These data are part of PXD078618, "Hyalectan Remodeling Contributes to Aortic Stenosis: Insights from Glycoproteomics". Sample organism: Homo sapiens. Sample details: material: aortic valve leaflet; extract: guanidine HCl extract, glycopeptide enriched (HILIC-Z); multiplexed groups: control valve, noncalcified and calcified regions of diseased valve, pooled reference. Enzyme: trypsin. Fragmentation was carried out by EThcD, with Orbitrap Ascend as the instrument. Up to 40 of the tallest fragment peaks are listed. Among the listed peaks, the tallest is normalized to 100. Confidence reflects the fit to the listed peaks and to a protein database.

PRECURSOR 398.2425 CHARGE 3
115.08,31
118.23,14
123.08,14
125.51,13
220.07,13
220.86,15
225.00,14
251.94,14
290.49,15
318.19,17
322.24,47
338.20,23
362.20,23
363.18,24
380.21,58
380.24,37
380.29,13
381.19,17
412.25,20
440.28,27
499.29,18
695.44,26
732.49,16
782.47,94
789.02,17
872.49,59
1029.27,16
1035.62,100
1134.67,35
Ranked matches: {"(tmtpro)-YPISRPR": "good, 90%"}
Modifications: a TMTpro tag on the N-terminus
Calculated mass: 1191.7049 Da
Precursor mass error: +0.7 ppm
Bonds covered: 3 of 6
Protein match: Hyaluronan and proteoglycan link protein 1 (HAPLN1, P10915)
Observed mass: 1191.706 Da
Residues the ladder does not order: Y1-I3, R5-P6
Marked peaks: z_3 (412.25), a_1 (440.28), z_4 (499.29), c_3 (695.44), c_4 (782.47), c_6 (1035.62)